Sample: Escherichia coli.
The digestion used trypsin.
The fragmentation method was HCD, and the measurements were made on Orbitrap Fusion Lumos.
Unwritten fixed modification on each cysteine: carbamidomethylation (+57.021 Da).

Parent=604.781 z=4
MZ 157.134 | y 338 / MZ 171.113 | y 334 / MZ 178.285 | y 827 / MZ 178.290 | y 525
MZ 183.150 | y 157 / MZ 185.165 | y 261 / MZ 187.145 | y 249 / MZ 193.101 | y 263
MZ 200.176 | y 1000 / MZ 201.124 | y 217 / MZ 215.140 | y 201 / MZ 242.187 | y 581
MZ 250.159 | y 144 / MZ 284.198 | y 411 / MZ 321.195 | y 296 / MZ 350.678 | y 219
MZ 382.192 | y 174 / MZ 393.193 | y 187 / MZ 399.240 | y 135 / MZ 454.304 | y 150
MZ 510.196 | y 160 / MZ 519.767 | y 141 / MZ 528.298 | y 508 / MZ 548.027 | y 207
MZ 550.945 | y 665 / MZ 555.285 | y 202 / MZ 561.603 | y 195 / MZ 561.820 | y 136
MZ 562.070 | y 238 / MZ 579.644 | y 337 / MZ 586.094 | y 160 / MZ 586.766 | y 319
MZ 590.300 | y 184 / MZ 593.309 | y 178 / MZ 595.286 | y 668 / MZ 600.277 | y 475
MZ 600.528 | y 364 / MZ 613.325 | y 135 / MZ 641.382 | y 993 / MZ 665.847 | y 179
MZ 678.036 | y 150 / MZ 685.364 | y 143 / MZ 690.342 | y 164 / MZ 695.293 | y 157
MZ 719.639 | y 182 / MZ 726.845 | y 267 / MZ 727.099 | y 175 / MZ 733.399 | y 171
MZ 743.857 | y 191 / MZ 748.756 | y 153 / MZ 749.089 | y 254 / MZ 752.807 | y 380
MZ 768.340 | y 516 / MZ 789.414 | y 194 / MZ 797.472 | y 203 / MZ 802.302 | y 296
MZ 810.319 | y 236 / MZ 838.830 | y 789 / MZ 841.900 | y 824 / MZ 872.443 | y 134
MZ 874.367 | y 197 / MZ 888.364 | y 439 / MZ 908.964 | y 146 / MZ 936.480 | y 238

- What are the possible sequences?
  HNEEYEKIEGCDDGVIMHLK (secure, 99%)

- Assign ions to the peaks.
  242.187	y2-H2O+
321.195	y5++
382.192	internal-IMH
399.240	y7++
510.196	b4+
528.298	y4+
586.766	b9++
600.277	parent-H2O++++
600.528	parent-NH3++++
641.382	y5+
695.293	b11++
719.639	b18+++
743.857	y13++
752.807	b12++
797.472	y7+
802.302	b6+
810.319	b13++
838.830	b14++
888.364	b15++

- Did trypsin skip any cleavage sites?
  Missed cleavage count: 1; located after K7.

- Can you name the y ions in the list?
  y4, y5, y7 and y13.

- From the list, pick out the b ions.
  b4, b6, b9, b11, b12, b13, b14, b15 and b18.

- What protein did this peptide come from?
  Soluble pyridine nucleotide transhydrogenase (sthA, Q8X727), residues 236 to 255.